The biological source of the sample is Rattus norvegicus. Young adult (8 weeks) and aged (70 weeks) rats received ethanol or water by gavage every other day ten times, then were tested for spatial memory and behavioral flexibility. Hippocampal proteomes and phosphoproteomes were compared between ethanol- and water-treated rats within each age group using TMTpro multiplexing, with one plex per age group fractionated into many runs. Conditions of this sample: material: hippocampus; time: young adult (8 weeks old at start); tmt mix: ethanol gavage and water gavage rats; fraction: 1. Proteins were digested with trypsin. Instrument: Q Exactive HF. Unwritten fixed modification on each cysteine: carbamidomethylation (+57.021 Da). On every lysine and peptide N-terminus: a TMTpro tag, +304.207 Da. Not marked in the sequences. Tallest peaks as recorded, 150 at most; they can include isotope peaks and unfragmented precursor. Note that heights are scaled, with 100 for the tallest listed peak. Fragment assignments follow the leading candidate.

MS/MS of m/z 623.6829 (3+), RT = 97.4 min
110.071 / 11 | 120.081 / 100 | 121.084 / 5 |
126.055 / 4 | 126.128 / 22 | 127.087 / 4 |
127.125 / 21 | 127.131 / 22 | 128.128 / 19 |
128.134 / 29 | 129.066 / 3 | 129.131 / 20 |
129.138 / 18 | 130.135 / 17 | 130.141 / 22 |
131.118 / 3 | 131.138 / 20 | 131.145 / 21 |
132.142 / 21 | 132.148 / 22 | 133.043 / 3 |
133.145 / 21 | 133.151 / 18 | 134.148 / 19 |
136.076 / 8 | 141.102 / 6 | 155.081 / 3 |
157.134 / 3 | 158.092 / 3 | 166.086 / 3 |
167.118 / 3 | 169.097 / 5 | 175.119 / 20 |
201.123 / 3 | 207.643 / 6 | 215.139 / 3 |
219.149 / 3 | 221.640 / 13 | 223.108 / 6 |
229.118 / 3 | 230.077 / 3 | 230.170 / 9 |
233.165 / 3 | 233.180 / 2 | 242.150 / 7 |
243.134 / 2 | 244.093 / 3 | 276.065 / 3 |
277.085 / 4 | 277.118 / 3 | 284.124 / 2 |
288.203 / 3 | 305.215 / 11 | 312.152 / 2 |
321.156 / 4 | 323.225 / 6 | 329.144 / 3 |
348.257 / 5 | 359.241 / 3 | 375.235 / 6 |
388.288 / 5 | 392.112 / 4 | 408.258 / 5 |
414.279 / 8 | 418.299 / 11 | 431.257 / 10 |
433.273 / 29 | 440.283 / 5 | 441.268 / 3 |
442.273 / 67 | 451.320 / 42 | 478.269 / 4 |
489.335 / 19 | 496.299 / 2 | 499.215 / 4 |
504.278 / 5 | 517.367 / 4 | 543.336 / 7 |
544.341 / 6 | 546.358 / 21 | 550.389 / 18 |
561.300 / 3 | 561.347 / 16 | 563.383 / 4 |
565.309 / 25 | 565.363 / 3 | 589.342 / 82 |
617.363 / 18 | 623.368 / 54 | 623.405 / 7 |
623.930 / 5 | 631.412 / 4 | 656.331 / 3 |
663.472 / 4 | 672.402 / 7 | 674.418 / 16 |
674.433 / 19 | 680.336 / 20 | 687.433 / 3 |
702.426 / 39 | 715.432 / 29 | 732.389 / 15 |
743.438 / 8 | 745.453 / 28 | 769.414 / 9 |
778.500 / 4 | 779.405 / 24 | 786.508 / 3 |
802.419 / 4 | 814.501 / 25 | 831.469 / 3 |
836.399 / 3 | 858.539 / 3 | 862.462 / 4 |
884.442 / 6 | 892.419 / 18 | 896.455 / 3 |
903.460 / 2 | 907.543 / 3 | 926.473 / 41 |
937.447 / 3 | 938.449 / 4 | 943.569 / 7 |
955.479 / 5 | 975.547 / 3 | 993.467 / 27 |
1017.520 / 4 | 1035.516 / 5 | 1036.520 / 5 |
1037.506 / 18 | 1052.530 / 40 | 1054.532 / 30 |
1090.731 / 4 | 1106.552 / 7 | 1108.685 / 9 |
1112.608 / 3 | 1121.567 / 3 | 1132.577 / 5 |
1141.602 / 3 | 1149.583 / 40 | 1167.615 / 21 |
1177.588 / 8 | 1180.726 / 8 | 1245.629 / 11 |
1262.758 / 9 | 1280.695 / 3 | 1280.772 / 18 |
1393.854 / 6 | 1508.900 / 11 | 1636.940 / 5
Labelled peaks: 110.071 Imm-H | 120.081 Imm-F | 121.084 Imm-F isotope | 126.128 reporter ion | 127.125 reporter ion | 127.131 reporter ion | 128.128 reporter ion | 128.134 reporter ion | 129.131 reporter ion | 129.138 reporter ion | 130.135 reporter ion | 130.141 reporter ion | 131.138 reporter ion | 131.145 reporter ion | 132.142 reporter ion | 132.148 reporter ion | 133.145 reporter ion | 133.151 reporter ion | 134.148 reporter ion | 136.076 Imm-Y | 158.092 y1-NH3 | 175.119 y1 | 221.640 b1++ | 230.077 int(DN) | 242.150 int(IQ) | 305.215 cleaved tag | 321.156 y2-NH3 | 329.144 int(VDN) | 408.258 b4++ | 414.279 a1 | 442.273 b1 | 561.347 a2 | 565.309 y4 | 589.342 b2 | 674.433 a3 | 680.336 y5 | 702.426 b3 | 779.405 y6 | 926.473 y7 | 943.569 b5 | 1037.506 y8-NH3 | 1054.532 y8 | 1167.615 y9 | 1280.695 y10
Peptide matches:
1) HFIIQFVDNLYR - very strong
Modifications: only the fixed ones
Bonds covered: 9 of 11
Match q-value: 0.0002